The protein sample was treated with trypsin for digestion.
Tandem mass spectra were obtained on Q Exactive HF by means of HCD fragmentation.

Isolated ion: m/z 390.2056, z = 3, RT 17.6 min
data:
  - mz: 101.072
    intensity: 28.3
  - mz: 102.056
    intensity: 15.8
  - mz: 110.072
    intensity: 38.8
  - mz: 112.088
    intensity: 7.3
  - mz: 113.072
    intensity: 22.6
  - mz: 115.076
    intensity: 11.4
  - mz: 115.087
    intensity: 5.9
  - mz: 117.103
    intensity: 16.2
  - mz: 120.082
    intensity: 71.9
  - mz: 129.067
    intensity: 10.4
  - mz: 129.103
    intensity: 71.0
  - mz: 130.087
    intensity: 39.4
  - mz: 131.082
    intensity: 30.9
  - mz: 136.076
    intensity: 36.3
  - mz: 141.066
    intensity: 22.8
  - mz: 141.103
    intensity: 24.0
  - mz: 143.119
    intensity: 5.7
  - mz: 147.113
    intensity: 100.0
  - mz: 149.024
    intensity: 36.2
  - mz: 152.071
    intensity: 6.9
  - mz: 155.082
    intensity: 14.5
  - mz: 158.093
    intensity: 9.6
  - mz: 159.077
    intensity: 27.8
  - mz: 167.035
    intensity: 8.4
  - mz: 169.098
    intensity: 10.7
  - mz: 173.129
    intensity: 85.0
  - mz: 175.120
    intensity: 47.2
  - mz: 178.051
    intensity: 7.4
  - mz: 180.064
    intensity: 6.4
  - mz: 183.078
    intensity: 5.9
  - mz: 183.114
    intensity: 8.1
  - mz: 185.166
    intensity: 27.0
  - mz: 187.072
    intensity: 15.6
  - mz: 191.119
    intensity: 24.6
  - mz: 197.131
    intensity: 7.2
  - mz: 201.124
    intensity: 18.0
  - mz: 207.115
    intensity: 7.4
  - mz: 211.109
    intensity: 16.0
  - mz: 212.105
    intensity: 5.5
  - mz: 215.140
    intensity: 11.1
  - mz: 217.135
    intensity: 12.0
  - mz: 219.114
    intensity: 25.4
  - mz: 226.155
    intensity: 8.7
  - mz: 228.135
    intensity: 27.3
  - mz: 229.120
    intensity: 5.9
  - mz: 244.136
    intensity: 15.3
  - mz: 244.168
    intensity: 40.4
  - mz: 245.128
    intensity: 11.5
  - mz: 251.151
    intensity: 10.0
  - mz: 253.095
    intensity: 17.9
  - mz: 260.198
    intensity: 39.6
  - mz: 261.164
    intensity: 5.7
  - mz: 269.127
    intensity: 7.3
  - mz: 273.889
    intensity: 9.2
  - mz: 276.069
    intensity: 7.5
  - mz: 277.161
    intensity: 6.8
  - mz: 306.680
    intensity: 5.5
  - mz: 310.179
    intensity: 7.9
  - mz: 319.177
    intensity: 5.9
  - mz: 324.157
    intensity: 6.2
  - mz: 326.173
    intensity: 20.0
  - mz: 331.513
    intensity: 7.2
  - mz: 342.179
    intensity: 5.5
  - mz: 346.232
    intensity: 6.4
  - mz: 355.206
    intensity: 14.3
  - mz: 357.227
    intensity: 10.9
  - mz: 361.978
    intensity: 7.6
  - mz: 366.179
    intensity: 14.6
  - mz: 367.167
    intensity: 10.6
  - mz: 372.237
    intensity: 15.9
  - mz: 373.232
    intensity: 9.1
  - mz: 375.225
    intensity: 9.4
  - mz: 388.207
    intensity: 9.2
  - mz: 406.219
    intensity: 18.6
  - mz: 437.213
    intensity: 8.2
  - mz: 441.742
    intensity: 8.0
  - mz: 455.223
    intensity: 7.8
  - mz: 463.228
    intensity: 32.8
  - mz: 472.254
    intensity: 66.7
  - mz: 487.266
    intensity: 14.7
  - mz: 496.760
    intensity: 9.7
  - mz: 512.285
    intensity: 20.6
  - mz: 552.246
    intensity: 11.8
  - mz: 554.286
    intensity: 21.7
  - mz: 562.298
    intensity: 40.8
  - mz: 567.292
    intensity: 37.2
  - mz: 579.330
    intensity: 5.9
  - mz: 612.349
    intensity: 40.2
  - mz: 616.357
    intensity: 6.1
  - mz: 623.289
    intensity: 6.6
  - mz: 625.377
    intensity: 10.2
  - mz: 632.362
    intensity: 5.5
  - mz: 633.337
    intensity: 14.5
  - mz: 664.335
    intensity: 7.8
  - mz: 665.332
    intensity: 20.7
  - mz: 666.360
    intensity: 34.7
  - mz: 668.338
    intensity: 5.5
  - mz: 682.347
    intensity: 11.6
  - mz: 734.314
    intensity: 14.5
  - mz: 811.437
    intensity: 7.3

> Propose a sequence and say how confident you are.
GTQAGEIHDLK
ID confidence: 99%
Not ruled out: -

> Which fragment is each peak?
147.113	y1
129.103	y1-H2O
260.198	y2
130.087	y1-NH3
110.072	imm(H)
131.082	a2
101.072	imm(Q)
159.077	b2
141.066	b2-H2O
512.285	y4
406.219	y7 2+
102.056	imm(E)
366.179	internal-IHD
496.760	y9-H2O 2+
375.225	y3
437.213	internal-GEIH
441.742	y8 2+
269.127	b3-H2O
811.437	y7

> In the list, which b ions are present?
b2.

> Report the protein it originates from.
ELKS/Rab6-interacting/CAST family member 1 (ERC1, Q8IUD2), residues 553 to 563.